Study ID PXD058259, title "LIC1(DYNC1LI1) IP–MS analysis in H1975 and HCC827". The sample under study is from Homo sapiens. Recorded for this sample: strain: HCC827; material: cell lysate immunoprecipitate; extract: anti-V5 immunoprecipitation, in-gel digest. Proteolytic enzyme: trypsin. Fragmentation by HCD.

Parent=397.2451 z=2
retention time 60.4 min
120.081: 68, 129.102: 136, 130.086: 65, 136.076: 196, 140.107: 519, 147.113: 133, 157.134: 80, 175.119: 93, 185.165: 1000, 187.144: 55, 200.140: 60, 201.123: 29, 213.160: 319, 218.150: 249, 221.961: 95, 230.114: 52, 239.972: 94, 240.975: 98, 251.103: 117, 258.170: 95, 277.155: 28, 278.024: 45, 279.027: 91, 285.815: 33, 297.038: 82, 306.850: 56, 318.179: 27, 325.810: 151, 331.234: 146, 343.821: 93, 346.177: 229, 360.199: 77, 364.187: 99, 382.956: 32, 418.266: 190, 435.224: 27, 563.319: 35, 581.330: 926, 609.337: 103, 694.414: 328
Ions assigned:
147.11  y1
218.15  y2
331.23  y3
418.27  y4
581.33  y5
694.41  y6
213.16  b2
129.10  y1-H2O
130.09  y1-NH3
200.14  y2-H2O
201.12  y2-NH3
563.32  y5-H2O
185.17  a2
251.10  int YS
277.16  int LY
346.18  int LYS-H2O
364.19  int LYS
435.22  int YSLA
136.08  imm. Y
Best match: VLYSLAK - confident
Chemical formula: C38H64N8O10 | Intensity explained: 68% | Bond coverage: 6 of 6 | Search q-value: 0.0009 | Source protein: Double-stranded RNA-specific adenosine deaminase (ADAR, P55265) | Position in protein: 175-181 | Protein's organism: Homo sapiens